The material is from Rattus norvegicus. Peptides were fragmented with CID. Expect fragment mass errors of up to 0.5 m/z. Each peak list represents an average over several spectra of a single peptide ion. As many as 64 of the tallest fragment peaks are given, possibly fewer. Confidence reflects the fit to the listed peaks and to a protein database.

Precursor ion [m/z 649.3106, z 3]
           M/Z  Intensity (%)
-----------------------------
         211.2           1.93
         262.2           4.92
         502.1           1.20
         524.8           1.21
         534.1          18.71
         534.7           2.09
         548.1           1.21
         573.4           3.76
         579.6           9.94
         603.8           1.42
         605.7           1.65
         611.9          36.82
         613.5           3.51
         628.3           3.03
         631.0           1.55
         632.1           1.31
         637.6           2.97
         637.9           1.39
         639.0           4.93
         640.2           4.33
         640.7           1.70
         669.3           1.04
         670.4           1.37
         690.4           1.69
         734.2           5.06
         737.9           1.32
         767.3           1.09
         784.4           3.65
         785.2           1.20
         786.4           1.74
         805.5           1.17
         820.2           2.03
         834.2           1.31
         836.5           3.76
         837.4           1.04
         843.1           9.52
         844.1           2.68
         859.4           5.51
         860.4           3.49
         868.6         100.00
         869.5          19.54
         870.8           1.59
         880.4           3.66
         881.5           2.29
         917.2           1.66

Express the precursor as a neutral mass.
In daltons, 1944.910, from (m/z − 1.00728) × 3.

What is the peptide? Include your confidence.
  LPPATSTPDPSKTEM(ox)DSR, 0.99

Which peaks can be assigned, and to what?
262.2 y2, 534.1 y9^2+, 579.6 y16^3+, 611.9 y17^3+, 734.2 y13^2+, 784.4 y14^2+, 820.2 y15^2+, 843.1 b16^2+, 859.4 y16-H2O^2+, 868.6 y16^2+, 880.4 b9, 881.5 b9 iso1

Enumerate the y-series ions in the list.
y2, y9, y13, y14, y15, y16 and y17.

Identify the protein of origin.
SH3 domain-containing kinase-binding protein 1 (Sh3kbp1, Q925Q9), residues 292 to 309.

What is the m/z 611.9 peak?
The peak at m/z 611.9 comes from y17^3+, that is, the last 17 residues (PPATSTPDPSKTEMDSR), charge 3+.